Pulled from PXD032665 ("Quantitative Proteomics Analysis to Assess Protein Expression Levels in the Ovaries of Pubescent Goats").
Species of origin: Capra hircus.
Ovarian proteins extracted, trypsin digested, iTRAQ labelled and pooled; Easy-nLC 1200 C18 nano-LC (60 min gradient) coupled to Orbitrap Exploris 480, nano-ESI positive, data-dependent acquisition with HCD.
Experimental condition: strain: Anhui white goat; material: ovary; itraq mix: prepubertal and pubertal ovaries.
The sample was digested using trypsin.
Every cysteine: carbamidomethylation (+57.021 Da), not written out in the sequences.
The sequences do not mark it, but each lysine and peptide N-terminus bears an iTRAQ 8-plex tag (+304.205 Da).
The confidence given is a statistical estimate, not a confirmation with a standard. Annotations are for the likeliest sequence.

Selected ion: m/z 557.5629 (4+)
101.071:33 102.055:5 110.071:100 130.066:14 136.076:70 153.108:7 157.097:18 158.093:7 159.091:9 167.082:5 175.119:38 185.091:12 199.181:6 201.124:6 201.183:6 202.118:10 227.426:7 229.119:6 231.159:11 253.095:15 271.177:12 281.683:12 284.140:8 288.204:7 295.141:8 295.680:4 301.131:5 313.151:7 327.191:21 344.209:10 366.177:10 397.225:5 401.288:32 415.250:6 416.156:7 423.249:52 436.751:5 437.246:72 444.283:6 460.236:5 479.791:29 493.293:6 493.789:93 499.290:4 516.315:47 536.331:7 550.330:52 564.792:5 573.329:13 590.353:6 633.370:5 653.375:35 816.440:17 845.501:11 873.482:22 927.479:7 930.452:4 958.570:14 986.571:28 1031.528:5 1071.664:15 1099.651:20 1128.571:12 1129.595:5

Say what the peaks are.
175.119,y1 +R
288.204,y2 +I
401.288,y3 +I
516.315,y4 +D
653.375,y5 +H
327.191,y5 2+
816.440,y6 +Y
1031.528,y8 +SQ
1128.571,y9 +P
564.792,y9 2+
231.159,b1 2+ +R
590.353,b2 +E
295.680,b2 2+
344.209,b3 2+ +P
873.482,b4 +W
437.246,b4 2+
986.571,b5 +L
493.789,b5 2+
1099.651,b6 +L
550.330,b6 2+
158.093,y1-NH3
271.177,y2-NH3
499.290,y4-NH3
927.479,y7-NH3
573.329,b2-NH3
633.370,b8-H2O 2+
958.570,a5
1071.664,a6
157.097,int. PS-CO
167.082,int. PS-H2O
185.091,int. PS
201.124,int. DI-CO
229.119,int. DI
253.095,int. HD
284.140,int. PW
295.141,int. PSQ-H2O
301.131,int. YH
313.151,int. PSQ
366.177,int. HDI
397.225,int. PWL
416.156,int. YHD
101.071,Imm-Q
102.055,Imm-E
110.071,Imm-H
136.076,Imm-Y
159.091,Imm-W

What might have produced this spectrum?
REPWLLPSQYHDIIR
Conf.: confident
Alternative assignments: none

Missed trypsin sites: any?
1, after R1.

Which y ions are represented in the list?
y1, y2, y3, y4, y5, y6, y8 and y9.

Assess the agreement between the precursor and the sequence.
Calculated m/z 557.5627 implies an error of +0.4 ppm.